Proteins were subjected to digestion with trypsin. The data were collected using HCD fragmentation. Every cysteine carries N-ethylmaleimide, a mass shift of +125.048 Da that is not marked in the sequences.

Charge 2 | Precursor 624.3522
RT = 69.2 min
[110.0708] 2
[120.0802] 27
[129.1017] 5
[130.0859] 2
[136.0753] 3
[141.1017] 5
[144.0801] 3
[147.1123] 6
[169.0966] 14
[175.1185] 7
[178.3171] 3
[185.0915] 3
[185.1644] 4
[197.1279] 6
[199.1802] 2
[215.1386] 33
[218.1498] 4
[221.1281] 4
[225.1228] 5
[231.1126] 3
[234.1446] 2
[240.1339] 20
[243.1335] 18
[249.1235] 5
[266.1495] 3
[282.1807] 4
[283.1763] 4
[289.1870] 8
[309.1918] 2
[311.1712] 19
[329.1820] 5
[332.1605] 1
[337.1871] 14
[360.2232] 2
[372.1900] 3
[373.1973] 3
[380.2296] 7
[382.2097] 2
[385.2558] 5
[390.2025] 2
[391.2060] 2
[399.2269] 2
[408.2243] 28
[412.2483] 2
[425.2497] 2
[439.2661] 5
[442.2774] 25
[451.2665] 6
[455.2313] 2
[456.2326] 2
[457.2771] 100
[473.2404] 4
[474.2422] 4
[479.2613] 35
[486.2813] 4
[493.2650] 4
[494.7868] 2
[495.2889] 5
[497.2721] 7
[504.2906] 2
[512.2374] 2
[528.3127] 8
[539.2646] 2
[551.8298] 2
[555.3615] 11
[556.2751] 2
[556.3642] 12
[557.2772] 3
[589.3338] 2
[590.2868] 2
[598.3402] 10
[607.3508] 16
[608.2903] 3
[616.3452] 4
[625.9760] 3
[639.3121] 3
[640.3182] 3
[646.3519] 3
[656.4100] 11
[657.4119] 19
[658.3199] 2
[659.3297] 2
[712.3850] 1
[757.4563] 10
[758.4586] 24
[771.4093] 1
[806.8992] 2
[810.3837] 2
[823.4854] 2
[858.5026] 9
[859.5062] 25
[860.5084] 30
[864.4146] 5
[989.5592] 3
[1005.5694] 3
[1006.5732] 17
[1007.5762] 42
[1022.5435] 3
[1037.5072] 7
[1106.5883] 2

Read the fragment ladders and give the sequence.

The neutral mass is 1246.690 Da for the 2+ precursor at m/z 624.3522.

Start at 19.018 (water plus a proton) and follow the y series from the C-terminus:
y1 175.1185: +156.1007 = R
y3 385.2558: +210.1373 = possibly L/I + P
y4 442.2774: +57.0216 = G
y5 555.3615: +113.0841 = L/I
y6 656.4100: +101.0485 = T
y7 757.4563: +101.0463 = T
y8 858.5026: +101.0463 = T
y9 1005.5694: +147.0668 = F
The last y ion falls 242.13 short of MH+, which corresponds to possibly E + L/I, or K + N

b series read N-terminus first; origin at a proton (1.007):
b2 243.1335: +242.1262 = possibly E + L/I, or K + N
b3 390.2025: +147.0690 = F

Sequence with mass gaps: (242.1262 Da)FTTTLG(210.1373 Da)R. L stands for leucine or isoleucine, which have the same mass.

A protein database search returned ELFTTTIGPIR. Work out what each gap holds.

- EL: calculated 242.127, observed 242.1262
- PI: calculated 210.137, observed 210.1373
Total: 1246.692 Da calculated, 1246.690 Da from the precursor.

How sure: almost certain, 99%
Peaks accounted for: 120.0802 (Imm-F); 175.1185 (y1); 215.1386 (a2); 225.1228 (b2-H2O); 243.1335 (b2); 372.1900 (b3-H2O); 385.2558 (y3); 390.2025 (b3); 425.2497 (y4-NH3); 442.2774 (y4); 473.2404 (b4-H2O); 555.3615 (y5); 656.4100 (y6); 757.4563 (y7); 858.5026 (y8); 1005.5694 (y9)